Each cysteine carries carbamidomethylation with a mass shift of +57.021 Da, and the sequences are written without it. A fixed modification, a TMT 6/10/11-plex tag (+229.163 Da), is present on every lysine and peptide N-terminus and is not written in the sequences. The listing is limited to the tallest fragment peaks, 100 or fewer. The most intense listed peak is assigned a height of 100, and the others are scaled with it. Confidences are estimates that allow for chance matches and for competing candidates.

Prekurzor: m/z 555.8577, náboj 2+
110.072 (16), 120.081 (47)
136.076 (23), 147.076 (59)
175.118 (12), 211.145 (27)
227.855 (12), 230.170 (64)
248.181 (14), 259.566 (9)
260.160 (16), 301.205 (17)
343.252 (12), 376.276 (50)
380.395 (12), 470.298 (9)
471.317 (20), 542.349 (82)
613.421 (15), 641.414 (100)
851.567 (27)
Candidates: {"AIGAVPLIQ": 0.99}
PTMs: only the fixed ones
Chemical formula: C49[13C]4H92N11[15N]O13
Theoretical neutral mass: 1109.7011 Da
Precursor mass error: -0.3 ppm
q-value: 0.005
Taxon: Homo sapiens
Neutral mass: 1109.701 Da
Cleavage: one end was not made by the enzyme
Order taken from the database: I2-G3, P6-L7
Matched peaks:
- 147.076: y1
- 211.145: int PL
- 230.170: intact tag
- 260.160: y2
- 301.205: b1
- 470.298: y4
- 471.317: b3
- 542.349: b4
- 613.421: a5
- 641.414: b5
- 851.567: b7

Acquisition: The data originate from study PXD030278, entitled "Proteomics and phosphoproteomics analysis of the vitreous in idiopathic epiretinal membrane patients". Sample origin: Homo sapiens. Recorded for this sample: material: vitreous humor. The protease here was trypsin. Measured on Orbitrap Exploris 480 (HCD).